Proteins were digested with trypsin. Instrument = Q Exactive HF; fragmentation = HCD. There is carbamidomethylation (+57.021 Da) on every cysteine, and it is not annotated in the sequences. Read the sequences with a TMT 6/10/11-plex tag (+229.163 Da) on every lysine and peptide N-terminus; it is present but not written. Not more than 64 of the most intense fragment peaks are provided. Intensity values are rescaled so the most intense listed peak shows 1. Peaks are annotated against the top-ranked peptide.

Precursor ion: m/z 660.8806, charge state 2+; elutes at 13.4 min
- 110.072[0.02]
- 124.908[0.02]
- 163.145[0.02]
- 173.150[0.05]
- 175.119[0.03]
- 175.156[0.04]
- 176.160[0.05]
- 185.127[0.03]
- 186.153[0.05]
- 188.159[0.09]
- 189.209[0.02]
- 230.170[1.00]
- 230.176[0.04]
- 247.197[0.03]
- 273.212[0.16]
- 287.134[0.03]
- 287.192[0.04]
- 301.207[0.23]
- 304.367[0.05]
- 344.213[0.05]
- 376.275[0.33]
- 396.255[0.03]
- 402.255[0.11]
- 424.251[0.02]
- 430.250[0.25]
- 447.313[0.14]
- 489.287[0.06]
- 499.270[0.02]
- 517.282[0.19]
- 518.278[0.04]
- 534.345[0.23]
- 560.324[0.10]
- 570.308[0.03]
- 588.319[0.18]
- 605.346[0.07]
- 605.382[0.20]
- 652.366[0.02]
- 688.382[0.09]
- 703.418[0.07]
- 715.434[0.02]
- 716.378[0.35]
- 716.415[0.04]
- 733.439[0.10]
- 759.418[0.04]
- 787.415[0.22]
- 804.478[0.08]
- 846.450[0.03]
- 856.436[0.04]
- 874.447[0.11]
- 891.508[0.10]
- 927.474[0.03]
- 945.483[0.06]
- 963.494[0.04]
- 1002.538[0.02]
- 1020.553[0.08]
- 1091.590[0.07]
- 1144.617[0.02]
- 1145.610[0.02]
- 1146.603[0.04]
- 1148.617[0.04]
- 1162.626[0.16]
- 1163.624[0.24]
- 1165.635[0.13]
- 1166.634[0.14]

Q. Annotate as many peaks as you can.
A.
m/z 230.17: intact tag
m/z 273.21: a1
m/z 287.13: int(SAQ)
m/z 301.21: b1
m/z 376.28: y1
m/z 402.26: a2
m/z 430.25: b2
m/z 447.31: y2
m/z 489.29: a3
m/z 499.27: b3-H2O
m/z 517.28: b3
m/z 534.35: y3
m/z 560.32: a4
m/z 570.31: b4-H2O
m/z 588.32: b4
m/z 605.38: y4
m/z 652.37: precursor-NH3++
m/z 688.38: a5
m/z 715.43: y5-H2O
m/z 716.38: b5
m/z 716.42: y5-NH3
m/z 733.44: y5
m/z 759.42: a6
m/z 787.42: b6
m/z 804.48: y6
m/z 846.45: a7
m/z 856.44: b7-H2O
m/z 874.45: b7
m/z 891.51: y7
m/z 927.47: b8-H2O
m/z 945.48: b8
m/z 1002.54: y8-H2O
m/z 1020.55: y8

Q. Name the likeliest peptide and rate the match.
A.
* AESAQASAK, 0.99

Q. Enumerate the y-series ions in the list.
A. y1, y2, y3, y4, y5, y6, y7 and y8.

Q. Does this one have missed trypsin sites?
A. No site was missed.

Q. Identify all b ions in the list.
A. b1, b2, b3, b4, b5, b6, b7 and b8.

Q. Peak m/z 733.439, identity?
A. The peak at m/z 733.439 is y5: the last 5 residues (QASAK), charge 1+.